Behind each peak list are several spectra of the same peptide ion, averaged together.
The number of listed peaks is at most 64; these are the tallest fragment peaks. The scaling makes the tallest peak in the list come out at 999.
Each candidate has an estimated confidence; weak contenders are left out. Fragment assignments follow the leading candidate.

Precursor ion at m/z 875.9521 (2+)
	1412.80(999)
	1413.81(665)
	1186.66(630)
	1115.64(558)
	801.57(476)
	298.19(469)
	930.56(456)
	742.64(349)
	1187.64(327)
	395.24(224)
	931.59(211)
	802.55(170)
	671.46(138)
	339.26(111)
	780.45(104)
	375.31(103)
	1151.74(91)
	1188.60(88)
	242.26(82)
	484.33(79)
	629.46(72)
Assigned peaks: 1412.80 = y13, 1413.81 = y13 M+1, 1186.66 = y11, 1115.64 = y10, 801.57 = y7, 930.56 = y8, 742.64 = y14^2, 1187.64 = y11 M+1, 931.59 = y8 M+1, 802.55 = y7 M+1, 671.46 = y6-17, 339.26 = b4, 375.31 = y3
Proposed sequence: AVPAPEANAELQANIDK
Probability: 90%
PTMs: none
Molecular formula: C75H123N21O27
Calculated mass: 1749.8897 Da
Bond coverage: 7 of 16
Residues whose order the peaks leave open: A1-P3, P5-E6, N8-A9, L11-N14, I15-K17

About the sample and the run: Species: Zea mays. Peptide fragmentation: HCD. Expect fragment mass errors of up to 0.5 m/z.